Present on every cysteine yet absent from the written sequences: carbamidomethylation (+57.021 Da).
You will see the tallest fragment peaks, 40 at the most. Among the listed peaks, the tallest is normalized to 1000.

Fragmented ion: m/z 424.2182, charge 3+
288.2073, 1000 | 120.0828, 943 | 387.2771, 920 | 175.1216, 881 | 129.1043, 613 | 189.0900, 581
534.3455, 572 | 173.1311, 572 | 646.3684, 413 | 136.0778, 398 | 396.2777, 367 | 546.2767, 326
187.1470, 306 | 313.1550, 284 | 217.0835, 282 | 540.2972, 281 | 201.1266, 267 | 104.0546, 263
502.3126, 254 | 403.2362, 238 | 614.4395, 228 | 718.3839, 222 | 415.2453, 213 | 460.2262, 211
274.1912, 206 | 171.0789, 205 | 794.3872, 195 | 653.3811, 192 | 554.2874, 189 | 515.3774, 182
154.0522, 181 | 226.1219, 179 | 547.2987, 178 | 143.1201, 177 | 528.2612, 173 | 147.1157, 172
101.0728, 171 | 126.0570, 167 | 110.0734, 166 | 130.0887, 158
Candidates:
  VNEQM[Oxidation]LHDLR (near certain, 99%)
Matched intensity: 24% | Bonds covered: 5 of 9 | Protein match: Probable butyrate kinase (buk, A0A1D2L7A5) | Protein positions: 89-98 | Organism: Brochothrix thermosphacta | Measured neutral mass: 1269.633 Da | Residues the ladder does not order: V1-M5
Explained peaks:
288.2073, 1000 = y2 | 120.0828, 943 = unassigned | 387.2771, 920 = unassigned | 175.1216, 881 = y1 | 129.1043, 613 = unassigned | 189.0900, 581 = unassigned
534.3455, 572 = unassigned | 173.1311, 572 = unassigned | 646.3684, 413 = unassigned | 136.0778, 398 = unassigned | 396.2777, 367 = unassigned | 546.2767, 326 = unassigned
187.1470, 306 = unassigned | 313.1550, 284 = unassigned | 217.0835, 282 = unassigned | 540.2972, 281 = y4 | 201.1266, 267 = unassigned | 104.0546, 263 = imm(M)
502.3126, 254 = unassigned | 403.2362, 238 = y3 | 614.4395, 228 = unassigned | 718.3839, 222 = unassigned | 415.2453, 213 = unassigned | 460.2262, 211 = unassigned
274.1912, 206 = unassigned | 171.0789, 205 = unassigned | 794.3872, 195 = unassigned | 653.3811, 192 = y5 | 554.2874, 189 = unassigned | 515.3774, 182 = unassigned
154.0522, 181 = unassigned | 226.1219, 179 = unassigned | 547.2987, 178 = unassigned | 143.1201, 177 = unassigned | 528.2612, 173 = unassigned | 147.1157, 172 = unassigned
101.0728, 171 = imm(Q) | 126.0570, 167 = unassigned | 110.0734, 166 = imm(H) | 130.0887, 158 = unassigned

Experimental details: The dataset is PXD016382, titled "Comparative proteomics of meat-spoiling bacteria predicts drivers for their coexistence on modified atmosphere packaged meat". Sample conditions: material: bacterial cells; medium: meat simulation medium; time: exponential growth phase. The proteins were cleaved with trypsin. Spectra from Q Exactive HF-X, fragmentation method HCD.